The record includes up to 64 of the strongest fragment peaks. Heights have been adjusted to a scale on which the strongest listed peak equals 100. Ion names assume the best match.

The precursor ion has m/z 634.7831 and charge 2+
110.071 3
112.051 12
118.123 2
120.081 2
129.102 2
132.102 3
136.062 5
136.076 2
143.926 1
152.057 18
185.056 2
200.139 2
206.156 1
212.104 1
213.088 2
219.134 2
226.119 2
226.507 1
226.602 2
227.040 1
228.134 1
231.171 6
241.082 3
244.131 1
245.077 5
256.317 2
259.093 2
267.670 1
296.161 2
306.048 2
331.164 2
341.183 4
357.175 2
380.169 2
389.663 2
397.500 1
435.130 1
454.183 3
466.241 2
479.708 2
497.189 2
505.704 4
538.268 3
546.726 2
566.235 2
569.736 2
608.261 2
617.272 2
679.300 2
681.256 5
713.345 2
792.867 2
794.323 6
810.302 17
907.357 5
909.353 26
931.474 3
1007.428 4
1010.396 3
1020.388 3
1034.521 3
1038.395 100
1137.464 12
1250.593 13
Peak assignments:
1038.40  b10
909.35  b9
1137.46  b11
231.17  y2
794.32  b8
245.08  int. DE
110.07  immonium H
1010.40  a10
1020.39  b10-H2O
132.10  y1
380.17  int. HGGQ
679.30  b7
608.26  b6
Suggested sequence: MPHGGQADDEVL
Confidence: 0.99
Modifications: none
Share of listed intensity explained: 52%
Protein match: Inactive tyrosine-protein kinase 7 (PTK7, Q13308)
Protein's organism: Homo sapiens
Order not shown by the fragments: M1-Q6

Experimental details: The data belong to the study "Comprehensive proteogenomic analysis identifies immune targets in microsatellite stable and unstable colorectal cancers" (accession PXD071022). Sample organism: Homo sapiens. HLA class I immunopeptidomics of primary colorectal tumours was combined with matched RNA-seq. The aim was to find tumour-associated and aberrantly expressed tumour-specific antigens, and to test whether microsatellite-stable tumours are antigen poor compared with microsatellite-unstable ones. Each tumour gave one immunoprecipitation, injected twice. Sample conditions: material: primary tumor tissue (rectum); clinical group: rectum adenocarcinoma; extract: HLA class I peptides (W6/32 immunoprecipitation). The peptides were analyzed without enzymatic digestion. The measurements were made on Orbitrap Ascend.